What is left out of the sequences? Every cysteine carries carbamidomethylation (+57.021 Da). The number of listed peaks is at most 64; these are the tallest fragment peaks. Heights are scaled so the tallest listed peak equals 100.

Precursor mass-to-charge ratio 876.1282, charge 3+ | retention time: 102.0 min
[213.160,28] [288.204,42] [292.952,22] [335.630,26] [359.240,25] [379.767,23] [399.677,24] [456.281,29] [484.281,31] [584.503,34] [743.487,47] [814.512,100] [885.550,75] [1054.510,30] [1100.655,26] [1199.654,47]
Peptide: VSSPLPSPSAMTDAANSQAAAK[+72.0211]LALR
Probability correct: 40%
Measured neutral mass: 2625.363 Da
Ion assignments:
| m/z | ion |
|---|---|
| 288.20 | y2 |
| 359.24 | y3 |
| 743.49 | y6 |
| 814.51 | y7 |
| 885.55 | y8 |
| 1100.66 | y10 |
| 484.28 | b5 |
| 1054.51 | b11 |
| 456.28 | a5 |

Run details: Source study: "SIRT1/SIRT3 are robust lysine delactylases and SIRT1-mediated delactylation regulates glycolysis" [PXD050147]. Sample organism: Homo sapiens. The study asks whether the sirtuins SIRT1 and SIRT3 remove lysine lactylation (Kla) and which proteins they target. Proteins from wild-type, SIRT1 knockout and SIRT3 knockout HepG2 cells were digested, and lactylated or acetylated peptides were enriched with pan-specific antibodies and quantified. Experimental condition: strain: HepG2; material: cells; health: hepatoblastoma; genotype: wild type; extract: lysine lactylation peptide enrichment (pan anti-Kla). The protease here was trypsin. Fragment spectra were generated by HCD and measured on Q Exactive HF.